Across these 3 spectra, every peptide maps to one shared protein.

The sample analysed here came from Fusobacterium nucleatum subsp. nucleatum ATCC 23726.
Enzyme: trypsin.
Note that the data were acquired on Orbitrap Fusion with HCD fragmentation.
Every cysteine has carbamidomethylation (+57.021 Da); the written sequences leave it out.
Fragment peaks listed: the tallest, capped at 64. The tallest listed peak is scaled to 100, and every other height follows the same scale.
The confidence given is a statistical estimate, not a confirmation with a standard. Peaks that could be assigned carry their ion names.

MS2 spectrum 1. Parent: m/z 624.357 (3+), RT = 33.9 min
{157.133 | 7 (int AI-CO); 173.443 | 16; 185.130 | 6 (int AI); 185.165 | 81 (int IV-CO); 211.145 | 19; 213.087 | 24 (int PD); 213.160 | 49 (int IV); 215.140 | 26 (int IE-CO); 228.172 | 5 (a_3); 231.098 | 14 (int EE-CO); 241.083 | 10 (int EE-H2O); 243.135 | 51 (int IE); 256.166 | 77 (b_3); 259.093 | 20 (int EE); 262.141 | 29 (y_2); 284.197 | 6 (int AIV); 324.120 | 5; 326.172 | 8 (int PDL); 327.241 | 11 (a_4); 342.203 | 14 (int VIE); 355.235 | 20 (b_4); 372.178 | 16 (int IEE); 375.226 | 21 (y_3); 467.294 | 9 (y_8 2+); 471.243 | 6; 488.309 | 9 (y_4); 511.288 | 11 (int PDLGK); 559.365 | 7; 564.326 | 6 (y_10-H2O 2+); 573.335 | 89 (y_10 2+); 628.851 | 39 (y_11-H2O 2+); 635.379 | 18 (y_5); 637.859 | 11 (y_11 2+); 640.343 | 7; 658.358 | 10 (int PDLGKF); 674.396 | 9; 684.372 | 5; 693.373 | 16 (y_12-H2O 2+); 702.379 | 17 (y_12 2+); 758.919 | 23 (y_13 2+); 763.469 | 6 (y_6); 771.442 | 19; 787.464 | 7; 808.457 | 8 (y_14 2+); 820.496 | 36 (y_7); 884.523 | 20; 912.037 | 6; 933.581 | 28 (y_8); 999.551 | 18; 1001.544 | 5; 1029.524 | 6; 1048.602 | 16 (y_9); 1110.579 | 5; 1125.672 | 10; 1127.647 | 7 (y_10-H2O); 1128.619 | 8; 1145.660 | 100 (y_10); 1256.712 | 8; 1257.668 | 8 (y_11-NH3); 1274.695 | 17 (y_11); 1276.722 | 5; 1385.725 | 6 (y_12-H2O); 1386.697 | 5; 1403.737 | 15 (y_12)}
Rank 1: AAIVIEEPDLGKFILDK
Conf.: 99%

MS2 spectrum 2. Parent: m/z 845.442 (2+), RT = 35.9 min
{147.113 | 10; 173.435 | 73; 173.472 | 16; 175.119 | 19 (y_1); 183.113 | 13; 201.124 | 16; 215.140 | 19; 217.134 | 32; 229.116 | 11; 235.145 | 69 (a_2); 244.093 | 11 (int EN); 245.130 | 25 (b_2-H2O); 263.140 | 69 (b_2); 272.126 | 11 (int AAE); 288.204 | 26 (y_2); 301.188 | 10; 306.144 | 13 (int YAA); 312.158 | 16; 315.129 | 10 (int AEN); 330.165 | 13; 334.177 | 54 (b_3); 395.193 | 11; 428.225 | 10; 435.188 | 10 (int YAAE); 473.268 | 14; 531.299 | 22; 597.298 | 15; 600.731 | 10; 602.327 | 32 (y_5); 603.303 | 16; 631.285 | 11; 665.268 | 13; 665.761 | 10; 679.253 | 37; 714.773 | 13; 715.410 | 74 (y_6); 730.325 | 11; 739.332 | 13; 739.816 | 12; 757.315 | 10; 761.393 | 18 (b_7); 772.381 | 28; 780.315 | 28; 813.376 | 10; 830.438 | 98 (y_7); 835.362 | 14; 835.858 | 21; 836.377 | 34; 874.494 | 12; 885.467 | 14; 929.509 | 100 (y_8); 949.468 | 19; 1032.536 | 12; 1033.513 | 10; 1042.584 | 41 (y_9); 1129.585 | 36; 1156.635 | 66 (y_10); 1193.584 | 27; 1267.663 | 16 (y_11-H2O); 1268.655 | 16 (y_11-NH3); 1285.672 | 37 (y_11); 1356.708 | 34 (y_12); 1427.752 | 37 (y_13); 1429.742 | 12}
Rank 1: VYAAENLVDLANELR
Conf.: 99%

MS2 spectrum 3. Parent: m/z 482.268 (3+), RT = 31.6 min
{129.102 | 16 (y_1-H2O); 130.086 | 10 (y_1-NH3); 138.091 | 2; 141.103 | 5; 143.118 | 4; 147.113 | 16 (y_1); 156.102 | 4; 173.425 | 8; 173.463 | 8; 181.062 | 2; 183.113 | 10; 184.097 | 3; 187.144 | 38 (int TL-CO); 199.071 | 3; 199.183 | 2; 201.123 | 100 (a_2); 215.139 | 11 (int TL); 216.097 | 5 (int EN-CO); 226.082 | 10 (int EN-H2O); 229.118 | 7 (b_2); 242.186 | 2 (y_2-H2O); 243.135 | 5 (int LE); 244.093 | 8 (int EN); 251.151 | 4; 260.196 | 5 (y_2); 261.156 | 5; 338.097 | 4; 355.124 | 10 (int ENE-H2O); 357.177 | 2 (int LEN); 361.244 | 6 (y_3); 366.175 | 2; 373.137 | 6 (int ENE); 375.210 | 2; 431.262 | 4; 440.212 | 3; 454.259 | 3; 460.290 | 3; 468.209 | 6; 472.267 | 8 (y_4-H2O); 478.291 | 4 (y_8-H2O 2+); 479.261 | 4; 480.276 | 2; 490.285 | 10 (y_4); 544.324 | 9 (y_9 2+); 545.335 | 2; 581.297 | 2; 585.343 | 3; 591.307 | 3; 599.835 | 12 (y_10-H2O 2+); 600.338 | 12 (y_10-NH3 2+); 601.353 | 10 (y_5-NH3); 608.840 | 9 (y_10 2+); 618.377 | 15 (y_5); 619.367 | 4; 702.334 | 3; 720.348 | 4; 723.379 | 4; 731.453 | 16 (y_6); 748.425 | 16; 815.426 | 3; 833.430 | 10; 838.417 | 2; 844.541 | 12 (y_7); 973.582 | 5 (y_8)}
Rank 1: DLENELLKETLK
Conf.: 99%

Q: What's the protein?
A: Uncharacterized protein (HMPREF0397_0003, D5R9W8).

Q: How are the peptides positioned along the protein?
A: DLENELLKETLK (114-125), AAIVIEEPDLGKFILDK (131-147), VYAAENLVDLANELR (206-220).

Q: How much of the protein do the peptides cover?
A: 44 of 329 residues covered (13%).